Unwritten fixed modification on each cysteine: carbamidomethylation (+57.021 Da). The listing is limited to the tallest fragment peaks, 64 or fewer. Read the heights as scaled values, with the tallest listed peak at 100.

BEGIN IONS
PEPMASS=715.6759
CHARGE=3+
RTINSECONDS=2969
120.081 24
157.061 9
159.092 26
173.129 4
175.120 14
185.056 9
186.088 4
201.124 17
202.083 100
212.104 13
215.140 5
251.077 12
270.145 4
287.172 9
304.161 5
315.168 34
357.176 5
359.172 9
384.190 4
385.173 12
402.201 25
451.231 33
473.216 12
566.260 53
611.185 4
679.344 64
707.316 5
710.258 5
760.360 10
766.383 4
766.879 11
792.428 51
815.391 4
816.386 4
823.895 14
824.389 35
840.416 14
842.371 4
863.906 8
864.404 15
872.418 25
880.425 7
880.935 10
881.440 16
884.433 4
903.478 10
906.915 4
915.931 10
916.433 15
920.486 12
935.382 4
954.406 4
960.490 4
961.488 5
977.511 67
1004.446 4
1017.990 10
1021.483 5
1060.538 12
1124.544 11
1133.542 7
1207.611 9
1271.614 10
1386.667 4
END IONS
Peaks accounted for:
b(2)	202.08
y(8)	977.51
y(5)	679.34
y(4)	566.26
y(6)	792.43
b(3)	315.17
y(3)	451.23
y(14)^2	872.42
b(4)	402.20
imm. F	120.08
internal-IS	201.12
y(14)-17^2 13C	864.40
y(15)^2 13C	916.43
y(1)	175.12
y(14)-64^2	840.42
y(13)^2	823.90
internal-PN	212.10
b(4)-17	385.17
internal-PNFN	473.22
y(7)	920.49
y(9)	1124.54
b(7)	760.36
y(15)^2	915.93
y(10)	1271.61
b(2)-17	185.06
a(3)	287.17
internal-PNF	359.17
y(10)-64	1207.61
y(14)-17^2	863.91
b(9)	1021.48
y(2)	304.16
y(8)-17 13C	961.49
y(8)-17	960.49
internal-GQ	186.09
b(4)-18	384.19
b(9)-17	1004.45
internal-IS-28	173.13
Proposed peptide: SNISPNFNFM[+15.9949]GQLLDFER (0.99)
Mods: oxidation on M10
Chemical formula: C95H141N25O30S
Monoisotopic mass: 2143.9997 Da
Mass error: +2.9 ppm
Intensity explained: 76%
Neutral mass: 2144.006 Da
Order not fixed by the main ion series: S1-N2, N6-F7

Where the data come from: This sample is of Homo sapiens origin. Peptides were produced with trypsin as the protease. Fragmentation technique: HCD.